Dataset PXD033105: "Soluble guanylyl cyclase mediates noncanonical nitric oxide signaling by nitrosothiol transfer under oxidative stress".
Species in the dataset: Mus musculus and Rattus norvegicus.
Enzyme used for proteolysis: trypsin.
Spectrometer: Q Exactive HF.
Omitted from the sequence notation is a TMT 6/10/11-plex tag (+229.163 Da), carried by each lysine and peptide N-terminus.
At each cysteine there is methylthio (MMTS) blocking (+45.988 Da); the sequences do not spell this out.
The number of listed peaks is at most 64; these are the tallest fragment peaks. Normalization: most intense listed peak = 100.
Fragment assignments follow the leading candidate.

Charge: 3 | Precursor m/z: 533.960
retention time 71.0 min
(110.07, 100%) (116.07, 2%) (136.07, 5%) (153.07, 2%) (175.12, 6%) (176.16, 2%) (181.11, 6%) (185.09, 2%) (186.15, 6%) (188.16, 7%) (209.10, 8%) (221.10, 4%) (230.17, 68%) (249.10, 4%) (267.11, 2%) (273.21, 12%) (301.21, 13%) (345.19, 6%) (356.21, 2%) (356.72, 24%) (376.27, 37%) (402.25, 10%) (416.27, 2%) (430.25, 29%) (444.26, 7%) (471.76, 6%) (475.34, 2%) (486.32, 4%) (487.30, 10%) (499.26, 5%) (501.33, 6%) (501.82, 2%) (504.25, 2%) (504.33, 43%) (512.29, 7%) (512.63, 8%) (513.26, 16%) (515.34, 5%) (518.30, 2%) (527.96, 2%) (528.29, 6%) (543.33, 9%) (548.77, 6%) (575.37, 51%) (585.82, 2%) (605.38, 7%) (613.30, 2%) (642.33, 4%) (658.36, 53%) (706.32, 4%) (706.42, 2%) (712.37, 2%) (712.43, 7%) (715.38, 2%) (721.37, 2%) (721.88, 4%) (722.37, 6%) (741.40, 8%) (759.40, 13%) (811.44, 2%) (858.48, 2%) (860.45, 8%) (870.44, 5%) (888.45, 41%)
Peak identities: 110.07 = imm(H) | 181.11 = int HA-28 | 209.10 = int HA | 230.17 = tag ion | 249.10 = int EH-18 | 267.11 = int EH | 273.21 = a1 | 301.21 = b1 | 356.72 = y4(2+) | 376.27 = y1 | 402.25 = a2 | 430.25 = b2 | 471.76 = y6(2+) | 486.32 = y2-18 | 487.30 = y2-17 | 504.25 = b7-18(2+) | 504.33 = y2 | 513.26 = b7(2+) | 515.34 = a3 | 527.96 = precursor-18(3+) | 528.29 = precursor-17(3+) | 543.33 = b3 | 548.77 = b8(2+) | 575.37 = y3 | 585.82 = y8(2+) | 658.36 = b4 | 712.43 = y4 | 741.40 = b5-18 | 759.40 = b5 | 860.45 = a6 | 870.44 = b6-18 | 888.45 = b6
Top candidate: AELDTEHAQK
ID confidence: 99%
Modified residues: only the fixed ones
Monoisotopic mass: 1598.8670 Da
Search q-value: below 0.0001
Taxon: Rattus norvegicus
Neutral mass: 1598.858 Da
Residues whose order the peaks leave open: none